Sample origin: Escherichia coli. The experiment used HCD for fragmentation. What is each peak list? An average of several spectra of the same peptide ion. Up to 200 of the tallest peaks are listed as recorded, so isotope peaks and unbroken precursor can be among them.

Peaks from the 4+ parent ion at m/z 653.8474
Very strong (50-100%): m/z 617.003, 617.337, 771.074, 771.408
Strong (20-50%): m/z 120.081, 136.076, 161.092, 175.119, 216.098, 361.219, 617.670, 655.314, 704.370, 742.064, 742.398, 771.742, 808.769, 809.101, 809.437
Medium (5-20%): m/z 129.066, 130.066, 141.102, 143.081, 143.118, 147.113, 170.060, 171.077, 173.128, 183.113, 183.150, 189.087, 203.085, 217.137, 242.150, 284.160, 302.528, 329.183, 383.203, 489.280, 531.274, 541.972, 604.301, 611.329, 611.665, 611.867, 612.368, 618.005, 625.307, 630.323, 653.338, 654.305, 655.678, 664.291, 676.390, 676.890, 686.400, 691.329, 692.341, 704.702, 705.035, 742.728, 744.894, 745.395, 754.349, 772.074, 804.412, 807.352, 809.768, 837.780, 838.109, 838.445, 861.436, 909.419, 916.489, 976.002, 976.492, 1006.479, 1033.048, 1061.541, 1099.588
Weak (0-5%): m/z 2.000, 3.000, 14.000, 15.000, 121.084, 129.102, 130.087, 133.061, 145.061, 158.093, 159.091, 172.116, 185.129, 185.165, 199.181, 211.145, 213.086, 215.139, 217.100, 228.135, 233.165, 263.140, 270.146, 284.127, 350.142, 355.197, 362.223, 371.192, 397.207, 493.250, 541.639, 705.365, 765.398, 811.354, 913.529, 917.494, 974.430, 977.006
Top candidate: TSLSLFDPERDEPILLRPGDSVR
Confidence: confident, 99%
PTMs: none; Chemical formula: C114H186N32O38; Backbone bonds with an ion: 13 of 22
Peak identities:
y16(3+) 617.00
y16(3+)+i 617.34
y20(3+) 771.07
y20(3+)+i 771.41
y21(3+)+i 809.10
y21(3+) 808.77
y20(3+)+2i 771.74
y16(3+)+2i 617.67
y18(3+) 704.37
y3 361.22
y21(3+)+2i 809.44
imm(F) 120.08
y19(3+) 742.06
y19(3+)+i 742.40
a2 161.09
y1 175.12
y11(2+) 611.87
y18(3+)+i 704.70
b3-H2O 284.16
y20(3+)+3i 772.07
b2 189.09
y19(3+)+2i 742.73
y18(3+)+2i 705.04
y16(3+)+3i 618.01
y6 630.32
y21(3+)+3i 809.77
y22(3+)+i 838.11
y11(2+)+i 612.37
y22(3+)+2i 838.45
y12(2+) 676.39
y12(2+)+i 676.89
b2-H2O 171.08
y22(3+) 837.78
y16-NH3(2+) 916.49
int PER 383.20
b8 861.44
int PI-CO 183.15
y14(3+)+i 541.97
y14(3+) 541.64
int PI 211.15
y18(3+)+3i 705.37
int DP 213.09
imm(F)+i 121.08
b4-H2O 371.19
y1-NH3 158.09
y3+i 362.22